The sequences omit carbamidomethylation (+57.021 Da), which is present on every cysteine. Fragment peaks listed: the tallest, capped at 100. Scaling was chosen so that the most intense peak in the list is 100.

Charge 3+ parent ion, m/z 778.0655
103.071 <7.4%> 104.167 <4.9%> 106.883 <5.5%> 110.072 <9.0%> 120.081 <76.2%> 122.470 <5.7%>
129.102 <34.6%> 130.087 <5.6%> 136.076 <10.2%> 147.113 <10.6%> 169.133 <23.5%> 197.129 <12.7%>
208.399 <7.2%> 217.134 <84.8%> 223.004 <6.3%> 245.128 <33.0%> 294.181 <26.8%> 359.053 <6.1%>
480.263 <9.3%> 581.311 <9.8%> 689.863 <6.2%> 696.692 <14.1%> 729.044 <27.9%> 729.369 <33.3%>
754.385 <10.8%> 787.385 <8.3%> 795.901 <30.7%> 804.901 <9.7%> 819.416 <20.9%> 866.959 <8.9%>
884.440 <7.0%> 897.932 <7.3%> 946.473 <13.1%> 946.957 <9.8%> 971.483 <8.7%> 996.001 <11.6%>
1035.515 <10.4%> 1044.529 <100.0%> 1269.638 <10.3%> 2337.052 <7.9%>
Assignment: FPPVLLRPGEEYDHTTWFK [strong, 90%]
Elemental formula: C112H158N26O29
Calculated monoisotopic mass: 2331.1688 Da
Precursor error: +2.5 ppm
Explained intensity: 73%
Backbone bonds with an ion: 9 of 18
Neutral mass: 2331.175 Da
Order not fixed by the main ion series: L5-D13, H14-T15
Peak annotations: imm H 110.072, imm F 120.081, y(1)-H2O 129.102, y(1)-NH3 130.087, imm Y 136.076, y(1) 147.113, internal PV-CO 169.133, internal PV 197.129, a(2) 217.134, b(2) 245.128, y(2) 294.181, y(3) 480.263, y(4) 581.311, y(17) 3+ 696.692, y(18) 3+ 729.044, y(6) 819.416, y(15) 2+ 946.473, y(16) 2+ 996.001, y(17)-H2O 2+ 1035.515, y(17) 2+ 1044.529

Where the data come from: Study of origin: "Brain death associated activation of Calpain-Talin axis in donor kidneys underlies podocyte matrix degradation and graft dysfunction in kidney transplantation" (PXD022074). The sample is from Homo sapiens. Peptides were produced with trypsin as the protease. Recorded on Q Exactive HF.